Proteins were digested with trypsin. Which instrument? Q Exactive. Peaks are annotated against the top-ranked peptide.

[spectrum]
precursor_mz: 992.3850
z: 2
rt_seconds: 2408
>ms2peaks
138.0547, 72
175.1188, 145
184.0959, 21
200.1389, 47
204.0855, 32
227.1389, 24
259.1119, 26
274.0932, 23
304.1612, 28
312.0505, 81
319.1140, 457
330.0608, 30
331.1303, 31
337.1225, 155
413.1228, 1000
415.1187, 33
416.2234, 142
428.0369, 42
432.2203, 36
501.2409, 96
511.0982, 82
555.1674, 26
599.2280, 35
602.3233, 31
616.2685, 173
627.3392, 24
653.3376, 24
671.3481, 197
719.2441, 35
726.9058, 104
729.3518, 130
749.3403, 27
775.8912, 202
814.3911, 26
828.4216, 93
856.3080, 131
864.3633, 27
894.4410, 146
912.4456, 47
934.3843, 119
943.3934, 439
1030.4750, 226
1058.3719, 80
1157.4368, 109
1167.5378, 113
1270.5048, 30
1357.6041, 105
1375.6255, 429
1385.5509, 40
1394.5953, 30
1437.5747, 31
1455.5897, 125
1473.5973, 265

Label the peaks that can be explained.
y1: 175.1188
y2: 304.1612
y3: 432.2203
y4-H3PO4: 501.2409
y4: 599.2280
y5-H3PO4: 616.2685
b7: 719.2441
y6-H3PO4: 729.3518
y13-H3PO4^2: 749.3403
y7-H3PO4: 828.4216
b8: 856.3080
y15-H3PO4^2: 864.3633
precursor-H3PO4^2: 943.3934
y9-H3PO4: 1030.4750
b10: 1058.3719
b11: 1157.4368
y10-H3PO4: 1167.5378
b12: 1270.5048
b13: 1385.5509

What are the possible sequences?
ASDDSNEHSDVIDS[+79.9663]QER - 0.99

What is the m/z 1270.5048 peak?
Peak at m/z 1270.5048, assigned b12: the first 12 residues (ASDDSNEHSDVI), charge 1+.

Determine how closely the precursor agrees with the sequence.
Calculated m/z 992.3818 implies an error of +3.2 ppm.

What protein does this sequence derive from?
Osteopontin isoform a (SPP1, F7F5M6, Macaca mulatta), residues 250 to 266.

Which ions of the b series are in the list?
b7, b8, b10, b11, b12 and b13.